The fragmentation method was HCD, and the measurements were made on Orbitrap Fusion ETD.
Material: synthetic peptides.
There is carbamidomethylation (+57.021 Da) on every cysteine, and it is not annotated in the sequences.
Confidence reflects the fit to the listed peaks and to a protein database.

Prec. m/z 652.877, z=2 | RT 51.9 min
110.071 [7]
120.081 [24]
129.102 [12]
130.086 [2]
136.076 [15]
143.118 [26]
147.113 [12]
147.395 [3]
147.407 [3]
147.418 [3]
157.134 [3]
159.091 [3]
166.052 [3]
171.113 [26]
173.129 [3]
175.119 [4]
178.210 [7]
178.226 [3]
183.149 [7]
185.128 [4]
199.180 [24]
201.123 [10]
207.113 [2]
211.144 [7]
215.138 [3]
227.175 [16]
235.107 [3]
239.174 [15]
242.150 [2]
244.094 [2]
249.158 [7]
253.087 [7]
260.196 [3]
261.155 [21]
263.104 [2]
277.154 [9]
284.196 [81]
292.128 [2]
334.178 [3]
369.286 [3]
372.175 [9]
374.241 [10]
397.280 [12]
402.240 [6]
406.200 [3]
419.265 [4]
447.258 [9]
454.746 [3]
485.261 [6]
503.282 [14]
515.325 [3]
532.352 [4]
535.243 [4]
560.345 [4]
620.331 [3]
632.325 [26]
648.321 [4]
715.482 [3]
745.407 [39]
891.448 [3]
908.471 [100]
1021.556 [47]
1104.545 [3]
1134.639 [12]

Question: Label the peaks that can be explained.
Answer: 147.113 y1 +K, 261.155 y2 +N, 374.241 y3 +L, 503.282 y4 +E, 632.325 y5 +E, 745.407 y6 +L, 908.471 y7 +Y, 1021.556 y8 +L, 1134.639 y9 +L, 171.113 b2 +GL, 284.196 b3 +L, 397.280 b4 +L, 560.345 b5 +Y, 129.102 y1-18, 130.086 y1-17, 891.448 y7-17, 143.118 a2, 369.286 a4, 532.352 a5, 199.180 int LL-28, 227.175 int LL, 249.158 int LY-28, 277.154 int LY, 372.175 int LEE, 406.200 int YLE, 485.261 int LEEL, 535.243 int YLEE, 136.076 Y immonium

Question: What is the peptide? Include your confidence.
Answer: GLLLYLEELNK - 0.99

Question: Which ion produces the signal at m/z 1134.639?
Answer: m/z 1134.639 = y9; the last 9 residues (LLYLEELNK), charge 1+.

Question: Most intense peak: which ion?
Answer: Assignment for m/z 908.471: y7, i.e. the last 7 residues (YLEELNK), charge 1+.

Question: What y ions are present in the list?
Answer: y1, y2, y3, y4, y5, y6, y7, y8 and y9.